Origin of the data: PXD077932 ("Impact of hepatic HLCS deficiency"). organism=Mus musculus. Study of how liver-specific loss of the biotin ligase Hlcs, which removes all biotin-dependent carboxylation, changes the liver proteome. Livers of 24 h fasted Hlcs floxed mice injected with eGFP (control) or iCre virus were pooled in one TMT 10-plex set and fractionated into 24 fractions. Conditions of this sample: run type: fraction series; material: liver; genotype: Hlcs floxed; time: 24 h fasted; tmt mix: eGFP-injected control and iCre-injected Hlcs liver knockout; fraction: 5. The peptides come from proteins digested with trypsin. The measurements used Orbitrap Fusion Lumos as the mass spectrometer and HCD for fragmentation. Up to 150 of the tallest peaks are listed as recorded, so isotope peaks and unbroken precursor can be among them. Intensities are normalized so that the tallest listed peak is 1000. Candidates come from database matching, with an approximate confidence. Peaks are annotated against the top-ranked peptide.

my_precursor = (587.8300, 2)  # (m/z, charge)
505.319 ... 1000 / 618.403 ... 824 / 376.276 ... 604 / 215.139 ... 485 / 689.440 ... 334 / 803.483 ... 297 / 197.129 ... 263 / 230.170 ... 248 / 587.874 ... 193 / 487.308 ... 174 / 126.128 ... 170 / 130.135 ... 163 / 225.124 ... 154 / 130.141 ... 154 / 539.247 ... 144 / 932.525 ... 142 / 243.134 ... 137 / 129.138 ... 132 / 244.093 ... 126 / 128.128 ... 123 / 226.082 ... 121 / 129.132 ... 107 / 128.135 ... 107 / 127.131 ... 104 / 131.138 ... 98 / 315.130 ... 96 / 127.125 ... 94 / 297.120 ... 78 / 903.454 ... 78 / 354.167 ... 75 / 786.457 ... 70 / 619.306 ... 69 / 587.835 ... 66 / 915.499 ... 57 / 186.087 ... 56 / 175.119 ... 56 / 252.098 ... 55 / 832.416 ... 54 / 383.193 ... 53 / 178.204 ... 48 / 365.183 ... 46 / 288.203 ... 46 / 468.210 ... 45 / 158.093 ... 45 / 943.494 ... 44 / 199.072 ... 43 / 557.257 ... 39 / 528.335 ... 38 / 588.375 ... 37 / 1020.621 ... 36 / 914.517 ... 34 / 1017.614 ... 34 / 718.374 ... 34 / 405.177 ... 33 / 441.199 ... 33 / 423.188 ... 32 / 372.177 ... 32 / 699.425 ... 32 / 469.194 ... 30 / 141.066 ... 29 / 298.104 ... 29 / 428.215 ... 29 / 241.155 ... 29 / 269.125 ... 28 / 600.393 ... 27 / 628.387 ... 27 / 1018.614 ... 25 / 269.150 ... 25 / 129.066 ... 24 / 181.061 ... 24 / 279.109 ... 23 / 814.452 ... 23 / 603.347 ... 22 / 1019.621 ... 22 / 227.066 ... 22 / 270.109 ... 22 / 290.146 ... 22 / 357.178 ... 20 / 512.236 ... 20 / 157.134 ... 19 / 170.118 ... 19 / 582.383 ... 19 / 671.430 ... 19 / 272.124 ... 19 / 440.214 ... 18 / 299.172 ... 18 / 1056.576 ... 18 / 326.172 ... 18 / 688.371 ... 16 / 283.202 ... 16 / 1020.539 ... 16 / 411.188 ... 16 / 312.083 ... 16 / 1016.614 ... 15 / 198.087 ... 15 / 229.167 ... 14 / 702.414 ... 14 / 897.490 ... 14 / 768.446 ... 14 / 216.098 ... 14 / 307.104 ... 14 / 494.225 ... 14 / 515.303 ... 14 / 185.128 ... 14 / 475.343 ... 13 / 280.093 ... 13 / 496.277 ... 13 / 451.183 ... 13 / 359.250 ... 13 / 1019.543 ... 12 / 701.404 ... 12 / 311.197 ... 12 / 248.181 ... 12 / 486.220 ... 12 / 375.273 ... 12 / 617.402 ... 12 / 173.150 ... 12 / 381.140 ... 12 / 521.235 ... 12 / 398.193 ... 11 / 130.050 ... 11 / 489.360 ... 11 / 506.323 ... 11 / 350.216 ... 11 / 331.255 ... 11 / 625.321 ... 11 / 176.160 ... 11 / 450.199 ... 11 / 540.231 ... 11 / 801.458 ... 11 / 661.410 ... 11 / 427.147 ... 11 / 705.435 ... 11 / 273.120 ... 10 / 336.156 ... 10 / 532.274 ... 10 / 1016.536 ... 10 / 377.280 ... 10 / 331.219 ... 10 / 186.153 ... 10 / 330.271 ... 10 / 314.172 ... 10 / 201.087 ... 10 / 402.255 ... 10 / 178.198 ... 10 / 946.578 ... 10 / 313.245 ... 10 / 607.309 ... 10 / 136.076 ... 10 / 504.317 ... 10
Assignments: 376.276: y1 +K[TMT6plex] | 505.319: y2 +E | 618.403: y3 +L | 689.440: y4 +A | 803.483: y5 +N | 932.525: y6 +E | 243.134: b2 +EL | 372.177: b3 +E | 486.220: b4 +N | 557.257: b5 +A | 359.250: y1-NH3 | 487.308: y2-H2O | 600.393: y3-H2O | 671.430: y4-H2O | 786.457: y5-NH3 | 914.517: y6-H2O | 915.499: y6-NH3 | 225.124: b2-H2O | 354.167: b3-H2O | 468.210: b4-H2O | 469.194: b4-NH3 | 539.247: b5-H2O | 540.231: b5-NH3 | 215.139: a2 | 157.134: int. AL-CO | 158.093: int. NA-CO | 185.128: int. AL | 186.087: int. NA | 216.098: int. EN-CO | 226.082: int. EN-H2O | 244.093: int. EN | 297.120: int. ENA-H2O | 299.172: int. NAL | 314.172: int. ALE | 315.130: int. ENA | 357.178: int. LEN | 428.215: int. LENA | 230.170: whole tag | 126.128: reporter ion | 127.125: reporter ion | 127.131: reporter ion | 128.128: reporter ion | 128.135: reporter ion | 129.132: reporter ion | 129.138: reporter ion | 130.135: reporter ion | 130.141: reporter ion | 131.138: reporter ion | 377.280: y1 isotope | 506.323: y2 isotope
Proposed peptide: ELENALEK[TMT6plex]
Confidence: very strong, 99%
PTMs: a TMT 6/10/11-plex tag on K8; Error: +0.9 ppm; Source protein: Porphobilinogen deaminase (Hmbs, P22907); Organism: Mus musculus